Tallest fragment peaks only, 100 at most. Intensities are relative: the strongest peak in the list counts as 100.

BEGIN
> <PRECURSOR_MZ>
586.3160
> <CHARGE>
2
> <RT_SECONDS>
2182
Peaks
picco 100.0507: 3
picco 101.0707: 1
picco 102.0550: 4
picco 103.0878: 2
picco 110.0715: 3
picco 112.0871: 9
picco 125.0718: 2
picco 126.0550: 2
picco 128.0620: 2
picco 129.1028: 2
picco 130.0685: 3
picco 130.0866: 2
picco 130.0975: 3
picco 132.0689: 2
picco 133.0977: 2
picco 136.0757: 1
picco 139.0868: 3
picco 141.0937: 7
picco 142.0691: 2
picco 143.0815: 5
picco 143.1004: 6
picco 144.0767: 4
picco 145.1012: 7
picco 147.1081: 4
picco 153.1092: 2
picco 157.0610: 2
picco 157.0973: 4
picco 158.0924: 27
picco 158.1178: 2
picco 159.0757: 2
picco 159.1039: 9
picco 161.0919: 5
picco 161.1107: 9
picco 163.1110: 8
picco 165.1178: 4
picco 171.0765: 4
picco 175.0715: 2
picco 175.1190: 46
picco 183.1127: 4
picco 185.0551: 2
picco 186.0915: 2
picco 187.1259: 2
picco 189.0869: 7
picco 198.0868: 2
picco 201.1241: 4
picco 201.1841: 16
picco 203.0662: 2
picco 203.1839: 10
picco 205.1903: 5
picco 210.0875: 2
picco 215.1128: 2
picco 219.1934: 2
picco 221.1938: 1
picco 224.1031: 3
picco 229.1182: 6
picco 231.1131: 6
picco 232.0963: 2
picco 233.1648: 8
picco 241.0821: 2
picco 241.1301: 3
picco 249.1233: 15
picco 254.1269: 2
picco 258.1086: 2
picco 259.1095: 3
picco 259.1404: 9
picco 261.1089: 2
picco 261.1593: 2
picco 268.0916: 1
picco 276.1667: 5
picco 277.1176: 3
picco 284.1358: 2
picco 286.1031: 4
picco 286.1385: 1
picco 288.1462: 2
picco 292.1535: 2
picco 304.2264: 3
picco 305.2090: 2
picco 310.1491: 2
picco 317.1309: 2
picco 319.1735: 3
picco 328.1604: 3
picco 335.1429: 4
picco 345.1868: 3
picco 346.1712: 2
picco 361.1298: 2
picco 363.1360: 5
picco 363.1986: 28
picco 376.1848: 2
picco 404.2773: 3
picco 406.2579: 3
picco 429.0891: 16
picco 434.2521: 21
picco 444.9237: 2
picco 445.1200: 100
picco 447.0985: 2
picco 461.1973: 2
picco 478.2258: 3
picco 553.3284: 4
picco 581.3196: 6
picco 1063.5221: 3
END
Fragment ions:
- Imm-E, 102.0550
- Imm-R-NH3, 112.0871
- y1-NH3, 158.0924
- y1, 175.1190
- y2-NH3, 259.1404
- y2, 276.1667
- tag ion, 305.2090
- y3-H2O, 345.1868
- y3-NH3, 346.1712
- y3, 363.1986
- internal-FLD, 376.1848
- a1, 406.2579
- b1, 434.2521
- y4-NH3, 461.1973
- y4, 478.2258
- a2, 553.3284
- b2, 581.3196
Likeliest peptide: [iTRAQ8plex]-EFLDSTR (0.99)
Modified residues: an iTRAQ 8-plex tag on the N-terminus | Molecular formula: C44[13C]7H82N13[15N]O17 | Calculated mass: 1170.6188 Da | Mass error: -1.1 ppm | Share of listed intensity explained: 30% | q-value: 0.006 | From protein: PML nuclear body scaffold (Pml, F1M589) | Location: 198-204 | Precursor neutral mass: 1170.617 Da | Stretches of unproven order: none

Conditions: Species sampled: Rattus rattus. Sample conditions: material: INS-1E insulinoma cells; strain: INS-1E. Peptides were produced with trypsin as the protease. Fragmentation was carried out by HCD, with LTQ Orbitrap Velos as the instrument.